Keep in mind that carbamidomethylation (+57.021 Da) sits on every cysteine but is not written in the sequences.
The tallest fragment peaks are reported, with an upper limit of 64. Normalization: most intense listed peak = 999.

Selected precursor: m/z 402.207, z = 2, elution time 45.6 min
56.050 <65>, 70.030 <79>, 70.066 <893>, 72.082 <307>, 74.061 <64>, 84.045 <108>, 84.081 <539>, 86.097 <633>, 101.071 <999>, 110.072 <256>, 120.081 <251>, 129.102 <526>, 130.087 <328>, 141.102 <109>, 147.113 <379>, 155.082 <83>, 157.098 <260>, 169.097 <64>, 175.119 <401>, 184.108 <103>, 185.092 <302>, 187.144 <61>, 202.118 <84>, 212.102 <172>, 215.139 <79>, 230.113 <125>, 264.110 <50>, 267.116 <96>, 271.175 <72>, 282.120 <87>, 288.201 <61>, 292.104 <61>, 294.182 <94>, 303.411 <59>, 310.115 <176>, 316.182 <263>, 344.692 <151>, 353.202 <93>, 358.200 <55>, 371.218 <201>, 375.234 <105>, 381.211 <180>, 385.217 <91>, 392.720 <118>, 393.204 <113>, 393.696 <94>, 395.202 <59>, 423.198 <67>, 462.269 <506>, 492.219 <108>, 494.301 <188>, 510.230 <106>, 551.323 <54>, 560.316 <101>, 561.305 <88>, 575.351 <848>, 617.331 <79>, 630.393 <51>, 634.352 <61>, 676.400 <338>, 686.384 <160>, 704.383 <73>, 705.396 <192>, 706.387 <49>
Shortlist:
#1 DAVHSFK (fairly high, 95%)
Elemental formula: C36H54N10O11
Theoretical neutral mass: 802.3974 Da
Backbone bonds with an ion: 5 of 6
Source protein: Phospholipase DDHD1 (DDHD1, Q8NEL9)
Position in protein: 337-343
Taxon: Homo sapiens
Precursor neutral mass: 802.399 Da
Fragment ions: 72.082 (V immonium), 84.081 (K-NH3 immonium), 110.072 (H immonium), 120.081 (F immonium), 129.102 (y1-H2O), 130.087 (y1-NH3), 147.113 (y1), 212.102 (b4++), 294.182 (y2), 344.692 (y6++), 381.211 (y3), 393.204 (parent-H2O++), 393.696 (parent-NH3++), 395.202 (a4), 423.198 (b4), 492.219 (b5-H2O), 510.230 (b5), 617.331 (y5)

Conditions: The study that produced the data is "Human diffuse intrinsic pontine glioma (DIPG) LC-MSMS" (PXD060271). The specimen is from Homo sapiens. Sample conditions: material: cells; extract: anti-Flag immunoprecipitation. Peptides were produced with trypsin as the protease. Mass spectrometer Q Exactive HF, fragmentation HCD.